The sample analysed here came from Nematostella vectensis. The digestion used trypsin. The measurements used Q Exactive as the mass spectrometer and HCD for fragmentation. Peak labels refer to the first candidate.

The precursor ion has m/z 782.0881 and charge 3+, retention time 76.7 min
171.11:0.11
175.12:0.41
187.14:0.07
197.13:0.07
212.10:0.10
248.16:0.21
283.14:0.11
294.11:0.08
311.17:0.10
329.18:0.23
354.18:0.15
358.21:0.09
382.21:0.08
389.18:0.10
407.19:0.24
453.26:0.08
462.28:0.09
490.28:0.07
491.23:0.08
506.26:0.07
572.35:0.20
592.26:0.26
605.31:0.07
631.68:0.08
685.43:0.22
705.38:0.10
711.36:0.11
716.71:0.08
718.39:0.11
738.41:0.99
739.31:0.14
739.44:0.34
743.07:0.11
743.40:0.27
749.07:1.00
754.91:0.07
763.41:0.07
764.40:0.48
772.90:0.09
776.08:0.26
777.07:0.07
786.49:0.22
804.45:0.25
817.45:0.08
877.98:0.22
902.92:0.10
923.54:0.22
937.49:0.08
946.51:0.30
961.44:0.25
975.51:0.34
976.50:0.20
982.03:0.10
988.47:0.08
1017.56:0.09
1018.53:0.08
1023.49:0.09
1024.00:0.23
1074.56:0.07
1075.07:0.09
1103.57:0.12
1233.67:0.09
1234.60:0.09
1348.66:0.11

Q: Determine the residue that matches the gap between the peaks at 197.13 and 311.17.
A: The distance between the peaks is 114.04, which fits the residue mass of asparagine (N), 114.04.

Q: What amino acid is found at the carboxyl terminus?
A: Arginine (R)

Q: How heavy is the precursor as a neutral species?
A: Multiplying (m/z − 1.00728) by 3 gives a neutral mass of 2343.242 Da.

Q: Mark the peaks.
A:
175.12 y1+
572.35 y5+
685.43 y6+
786.49 y7+
923.54 y8+
462.28 y8++
705.38 y12++
754.91 y13++
804.45 y14++
877.98 y15++
946.51 y16++
982.03 y17++
1017.56 y18++
749.07 y20+++
197.13 b2+
311.17 b3+
711.36 b13++
776.08 precursor-H2O+++
283.14 internal-PNA
354.18 internal-PNAA

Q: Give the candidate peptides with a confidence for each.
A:
  VPNAAHFVVNKEDHTLGNLLR (confidence 99%)